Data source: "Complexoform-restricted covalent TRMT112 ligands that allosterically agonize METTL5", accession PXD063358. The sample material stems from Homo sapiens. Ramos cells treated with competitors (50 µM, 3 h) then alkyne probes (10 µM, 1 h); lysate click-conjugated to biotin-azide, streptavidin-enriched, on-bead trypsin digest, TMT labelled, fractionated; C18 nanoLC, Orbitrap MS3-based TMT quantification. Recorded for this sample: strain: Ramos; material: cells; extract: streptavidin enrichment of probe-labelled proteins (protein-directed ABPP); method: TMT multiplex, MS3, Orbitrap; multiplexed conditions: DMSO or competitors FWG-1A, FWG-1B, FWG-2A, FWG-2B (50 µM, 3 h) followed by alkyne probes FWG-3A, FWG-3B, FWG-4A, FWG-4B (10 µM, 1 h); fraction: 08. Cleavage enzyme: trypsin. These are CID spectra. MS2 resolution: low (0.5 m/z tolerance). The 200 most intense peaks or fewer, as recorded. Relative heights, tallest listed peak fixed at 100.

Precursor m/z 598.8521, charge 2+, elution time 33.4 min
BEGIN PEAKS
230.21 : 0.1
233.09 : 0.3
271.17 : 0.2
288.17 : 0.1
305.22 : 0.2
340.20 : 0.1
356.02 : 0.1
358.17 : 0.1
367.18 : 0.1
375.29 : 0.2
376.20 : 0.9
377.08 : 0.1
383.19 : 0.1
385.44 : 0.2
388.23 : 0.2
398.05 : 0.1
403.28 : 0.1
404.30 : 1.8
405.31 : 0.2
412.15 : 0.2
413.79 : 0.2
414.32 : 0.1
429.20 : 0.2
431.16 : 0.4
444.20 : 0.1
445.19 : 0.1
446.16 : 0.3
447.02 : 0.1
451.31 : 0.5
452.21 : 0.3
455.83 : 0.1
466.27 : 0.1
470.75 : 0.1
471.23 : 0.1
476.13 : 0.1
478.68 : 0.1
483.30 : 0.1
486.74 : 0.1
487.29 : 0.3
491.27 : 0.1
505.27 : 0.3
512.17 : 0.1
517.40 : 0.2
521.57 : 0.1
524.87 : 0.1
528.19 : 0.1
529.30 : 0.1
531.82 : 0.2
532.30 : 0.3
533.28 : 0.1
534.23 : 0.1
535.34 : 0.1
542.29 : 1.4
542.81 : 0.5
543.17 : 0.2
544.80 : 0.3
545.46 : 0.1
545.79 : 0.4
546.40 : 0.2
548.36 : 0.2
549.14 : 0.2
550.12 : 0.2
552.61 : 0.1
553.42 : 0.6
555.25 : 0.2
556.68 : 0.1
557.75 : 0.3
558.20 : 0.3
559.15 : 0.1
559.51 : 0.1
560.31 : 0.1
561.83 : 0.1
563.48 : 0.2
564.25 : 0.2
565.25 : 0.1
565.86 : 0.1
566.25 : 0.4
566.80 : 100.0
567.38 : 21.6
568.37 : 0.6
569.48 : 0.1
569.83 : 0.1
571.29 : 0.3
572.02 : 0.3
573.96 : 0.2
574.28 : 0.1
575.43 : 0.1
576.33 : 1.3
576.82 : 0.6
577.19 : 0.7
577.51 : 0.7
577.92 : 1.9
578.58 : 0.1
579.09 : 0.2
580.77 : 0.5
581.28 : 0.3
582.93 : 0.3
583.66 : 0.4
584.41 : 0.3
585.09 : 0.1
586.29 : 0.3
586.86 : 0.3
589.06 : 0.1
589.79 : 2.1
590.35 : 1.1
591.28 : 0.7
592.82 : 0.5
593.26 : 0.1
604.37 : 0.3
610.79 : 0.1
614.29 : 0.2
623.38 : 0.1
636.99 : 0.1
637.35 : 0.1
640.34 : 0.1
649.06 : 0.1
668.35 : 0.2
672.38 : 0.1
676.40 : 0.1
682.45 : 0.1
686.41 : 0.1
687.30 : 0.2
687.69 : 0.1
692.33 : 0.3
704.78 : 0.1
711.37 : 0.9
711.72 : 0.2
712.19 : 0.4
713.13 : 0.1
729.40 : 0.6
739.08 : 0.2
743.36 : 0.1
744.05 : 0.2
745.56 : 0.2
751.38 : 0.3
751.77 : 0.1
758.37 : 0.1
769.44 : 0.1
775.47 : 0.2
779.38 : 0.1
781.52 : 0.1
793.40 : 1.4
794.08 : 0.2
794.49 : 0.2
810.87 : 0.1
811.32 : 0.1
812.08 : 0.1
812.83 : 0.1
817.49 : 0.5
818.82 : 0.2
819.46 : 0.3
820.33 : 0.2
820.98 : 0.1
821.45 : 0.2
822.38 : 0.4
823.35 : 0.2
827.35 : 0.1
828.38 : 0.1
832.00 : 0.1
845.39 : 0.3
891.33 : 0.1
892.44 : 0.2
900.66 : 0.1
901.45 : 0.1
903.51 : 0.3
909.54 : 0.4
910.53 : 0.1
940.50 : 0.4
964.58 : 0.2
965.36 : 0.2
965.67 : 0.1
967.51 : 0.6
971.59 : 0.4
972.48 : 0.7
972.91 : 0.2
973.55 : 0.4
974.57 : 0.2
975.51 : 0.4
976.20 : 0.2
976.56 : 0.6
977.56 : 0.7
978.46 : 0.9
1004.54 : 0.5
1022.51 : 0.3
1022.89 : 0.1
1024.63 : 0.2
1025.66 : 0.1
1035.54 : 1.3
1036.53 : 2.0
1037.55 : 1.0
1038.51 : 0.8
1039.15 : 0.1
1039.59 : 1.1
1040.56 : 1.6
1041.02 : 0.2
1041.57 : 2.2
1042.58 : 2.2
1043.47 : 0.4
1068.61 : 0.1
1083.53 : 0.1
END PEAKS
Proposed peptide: (tmtpro)-VTVM(ox)ASLR
How sure: weak, 60%
Next best: something unlisted - weak, 40%
Neutral mass: 1195.690 Da
Peak identities: 589.79 is p-H2O++